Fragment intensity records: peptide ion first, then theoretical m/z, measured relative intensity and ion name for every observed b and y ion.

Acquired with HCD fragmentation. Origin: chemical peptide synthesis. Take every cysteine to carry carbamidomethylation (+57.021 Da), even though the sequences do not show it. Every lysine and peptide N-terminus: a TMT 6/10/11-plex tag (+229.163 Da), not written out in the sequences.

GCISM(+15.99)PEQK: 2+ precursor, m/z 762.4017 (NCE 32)
(287.192;340) b1
(365.718;20) y4++
(376.276;849) y1
(447.222;879) b2
(504.334;969) y2
(560.306;909) b3
(633.377;120) y3
(647.338;999) b4
(794.374;869) b5
(877.465;170) y5
(964.497;380) y6
(1020.469;320) b7
(1077.581;120) y7
(1148.528;170) b8
(1237.612;80) y8

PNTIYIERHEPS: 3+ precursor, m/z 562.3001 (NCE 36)
(106.050;60) y1
(203.103;869) y2
(313.156;20) y5++
(377.678;30) y6++
(434.220;20) y7++
(441.266;220) b2
(515.751;40) y8++
(542.314;999) b3
(608.848;350) b8++
(625.305;80) y5
(655.398;440) b4
(677.377;330) b9++
(741.899;490) b10++
(754.348;210) y6
(818.461;180) b5
(867.432;230) y7
(931.545;30) b6
(1030.495;340) y8
(1060.588;30) b7

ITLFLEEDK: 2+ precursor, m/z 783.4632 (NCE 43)
(343.254;869) b1
(376.276;849) y1
(444.302;999) b2
(491.303;200) y2
(557.386;589) b3
(620.345;170) y3
(704.454;380) b4
(749.388;150) y4
(817.539;100) b5
(862.472;100) y5
(946.581;70) b6
(1009.540;70) y6
(1075.624;20) b7
(1122.624;20) y7
(1190.651;20) b8
(1223.672;30) y8

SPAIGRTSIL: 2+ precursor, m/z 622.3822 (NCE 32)
(132.102;30) y1
(245.186;60) y2
(317.202;999) b1
(406.253;210) b6++
(415.758;30) y8++
(456.777;60) b7++
(464.285;50) y9++
(485.292;150) b3
(500.293;140) b8++
(556.835;320) b9++
(598.376;260) b4
(646.388;80) y6
(655.398;60) b5
(759.472;50) y7
(830.509;40) y8
(927.562;679) y9

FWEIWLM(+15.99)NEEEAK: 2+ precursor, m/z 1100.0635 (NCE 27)
(376.276;333) y1
(377.239;666) b1
(447.313;333) y2
(692.361;999) b3
(805.445;999) b4
(991.524;666) b5
(1095.519;333) y7
(1104.608;666) b6

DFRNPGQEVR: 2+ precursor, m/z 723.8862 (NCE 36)
(175.119;250) y1
(274.187;340) y2
(345.197;100) b1
(478.257;10) y8++
(492.266;10) b2
(522.775;20) b7++
(551.791;999) y9++
(587.296;60) b8++
(588.310;10) y5
(636.830;40) b9++
(648.367;50) b3
(685.363;140) y6
(762.410;40) b4
(799.406;110) y7
(1044.542;10) b7
(1102.575;50) y9
(1173.585;160) b8
(1272.653;70) b9

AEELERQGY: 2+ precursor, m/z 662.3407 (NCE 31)
(182.081;250) y1
(239.103;200) y2
(301.207;280) b1
(367.161;100) y3
(430.250;350) b2
(479.264;999) b6++
(523.262;519) y4
(543.293;240) b7++
(559.292;809) b3
(571.804;270) b8++
(652.305;80) y5
(672.377;779) b4
(765.389;360) y6
(801.419;769) b5
(894.432;310) y7
(1023.474;270) y8

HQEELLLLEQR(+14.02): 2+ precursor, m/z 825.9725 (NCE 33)
(189.135;519) y1
(317.193;999) y2
(367.229;709) b1
(433.732;290) b5++
(446.236;80) y3
(490.274;290) b6++
(495.288;260) b2
(546.816;140) b7++
(559.320;90) y4
(603.358;30) b8++
(624.330;220) b3
(667.880;30) b9++
(672.404;120) y5
(753.373;240) b4
(785.488;120) y6
(866.457;250) b5
(898.572;120) y7
(979.541;310) b6
(1027.615;140) y8
(1092.625;260) b7
(1156.657;150) y9
(1205.709;140) b8
(1284.716;280) y10
(1334.752;180) b9
(1462.810;60) b10

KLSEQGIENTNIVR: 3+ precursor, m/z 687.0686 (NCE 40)
(175.119;779) y1
(274.187;120) y2
(294.218;250) b1++
(350.760;190) b2++
(387.271;70) y3
(394.276;250) b3++
(458.797;470) b4++
(501.314;130) y4
(522.826;500) b5++
(551.337;999) b6++
(587.428;170) b1
(602.362;130) y5
(607.879;410) b7++
(672.400;579) b8++
(716.405;380) y6
(729.422;330) b9++
(779.946;110) b10++
(787.544;50) b3
(836.967;150) b11++
(845.448;410) y7
(916.587;120) b4
(943.043;120) b13++
(958.532;150) y8
(1015.553;430) y9
(1044.645;90) b5
(1101.667;130) b6
(1143.612;200) y10
(1214.751;60) b7
(1272.654;100) y11
(1359.686;210) y12
(1472.770;150) y13

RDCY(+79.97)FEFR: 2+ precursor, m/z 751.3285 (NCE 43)
(175.119;779) y1
(322.187;999) y2
(386.271;210) b1
(451.230;60) y3
(452.683;140) b4++
(501.298;150) b2
(526.217;40) b5++
(590.738;80) b6++
(598.298;30) y4
(661.329;40) b3
(904.359;30) b4
(1001.359;130) y6
(1051.427;40) b5
(1116.386;50) y7
(1180.470;50) b6

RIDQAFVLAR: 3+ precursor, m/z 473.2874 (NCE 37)
(175.119;300) y1
(193.639;90) b1++
(246.156;60) y2
(250.181;20) b2++
(307.695;999) b3++
(359.240;180) y3
(371.724;90) b4++
(386.271;20) b1
(407.243;130) b5++
(458.309;210) y4
(480.777;340) b6++
(499.355;10) b2
(530.311;240) b7++
(586.853;70) b8++
(605.377;200) y5
(614.382;100) b3
(622.372;30) b9++
(676.414;120) y6
(742.441;20) b4
(804.473;250) y7
(813.478;40) b5
(919.500;20) y8
(960.546;70) b6
(1032.584;30) y9
(1059.615;40) b7

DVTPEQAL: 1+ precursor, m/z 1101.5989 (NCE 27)
(331.198;20) y3
(345.197;130) b1
(444.266;240) b2
(545.313;999) b3
(557.293;210) y5
(642.366;10) b4
(658.341;70) y6
(757.409;10) y7
(771.409;220) b5
(899.467;300) b6
(970.504;290) b7

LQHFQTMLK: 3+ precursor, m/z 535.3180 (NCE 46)
(304.690;150) b3++
(343.254;440) b1
(376.276;340) y1
(378.224;30) b4++
(442.253;20) b5++
(471.313;999) b2
(489.360;220) y2
(608.372;310) b3
(620.400;110) y3
(721.448;90) y4
(755.440;40) b4
(849.507;20) y5